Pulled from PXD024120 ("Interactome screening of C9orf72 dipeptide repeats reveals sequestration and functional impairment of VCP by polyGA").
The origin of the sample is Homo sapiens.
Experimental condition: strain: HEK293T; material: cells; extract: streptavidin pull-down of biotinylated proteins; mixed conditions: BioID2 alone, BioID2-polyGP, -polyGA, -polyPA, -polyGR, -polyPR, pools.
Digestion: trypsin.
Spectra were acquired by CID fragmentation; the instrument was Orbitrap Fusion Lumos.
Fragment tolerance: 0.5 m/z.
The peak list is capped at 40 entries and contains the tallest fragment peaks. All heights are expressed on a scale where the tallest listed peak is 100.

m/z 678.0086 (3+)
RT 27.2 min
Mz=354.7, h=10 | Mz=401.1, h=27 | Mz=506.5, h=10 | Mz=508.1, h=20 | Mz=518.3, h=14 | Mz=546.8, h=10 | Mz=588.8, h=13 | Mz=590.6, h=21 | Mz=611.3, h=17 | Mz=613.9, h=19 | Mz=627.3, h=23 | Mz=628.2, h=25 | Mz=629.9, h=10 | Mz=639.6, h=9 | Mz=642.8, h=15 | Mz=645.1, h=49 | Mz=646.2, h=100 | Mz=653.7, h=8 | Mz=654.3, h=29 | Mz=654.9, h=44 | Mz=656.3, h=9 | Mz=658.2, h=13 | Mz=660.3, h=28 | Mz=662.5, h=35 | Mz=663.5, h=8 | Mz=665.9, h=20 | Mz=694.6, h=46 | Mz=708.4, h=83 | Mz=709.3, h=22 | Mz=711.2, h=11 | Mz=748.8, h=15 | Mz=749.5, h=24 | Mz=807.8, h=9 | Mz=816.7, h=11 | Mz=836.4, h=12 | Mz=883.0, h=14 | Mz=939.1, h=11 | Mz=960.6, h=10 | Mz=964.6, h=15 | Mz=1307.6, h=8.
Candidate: QNHHQPPTQQQPPLPER (confidence 99%)
Chemical formula: C87H134N30O27
Monoisotopic mass: 2031.0035 Da
Precursor error: +0.2 ppm
Share of listed intensity explained: 57%
Organism: Homo sapiens
Interpreted peaks:
Mz=354.7, h=10, annotation=y6++ | Mz=401.1, h=27, annotation=y3+ | Mz=506.5, h=10, annotation=unassigned | Mz=508.1, h=20, annotation=unassigned | Mz=518.3, h=14, annotation=unassigned | Mz=546.8, h=10, annotation=y9++ | Mz=588.8, h=13, annotation=unassigned | Mz=590.6, h=21, annotation=unassigned | Mz=611.3, h=17, annotation=y5+ | Mz=613.9, h=19, annotation=unassigned | Mz=627.3, h=23, annotation=b5-H2O+ | Mz=628.2, h=25, annotation=b5-NH3+ | Mz=629.9, h=10, annotation=unassigned | Mz=639.6, h=9, annotation=unassigned | Mz=642.8, h=15, annotation=unassigned | Mz=645.1, h=49, annotation=unassigned | Mz=646.2, h=100, annotation=y11++ | Mz=653.7, h=8, annotation=unassigned | Mz=654.3, h=29, annotation=b11-NH3++ or b11-H2O++ | Mz=654.9, h=44, annotation=unassigned | Mz=656.3, h=9, annotation=unassigned | Mz=658.2, h=13, annotation=unassigned | Mz=660.3, h=28, annotation=unassigned | Mz=662.5, h=35, annotation=b11++ | Mz=663.5, h=8, annotation=unassigned | Mz=665.9, h=20, annotation=unassigned | Mz=694.6, h=46, annotation=y12++ | Mz=708.4, h=83, annotation=y6+ | Mz=709.3, h=22, annotation=y6+ isotope | Mz=711.2, h=11, annotation=b12++ | Mz=748.8, h=15, annotation=unassigned | Mz=749.5, h=24, annotation=y13-H2O++ | Mz=807.8, h=9, annotation=unassigned | Mz=816.7, h=11, annotation=b14++ | Mz=836.4, h=12, annotation=y7+ | Mz=883.0, h=14, annotation=unassigned | Mz=939.1, h=11, annotation=unassigned | Mz=960.6, h=10, annotation=unassigned | Mz=964.6, h=15, annotation=y8+ | Mz=1307.6, h=8, annotation=unassigned.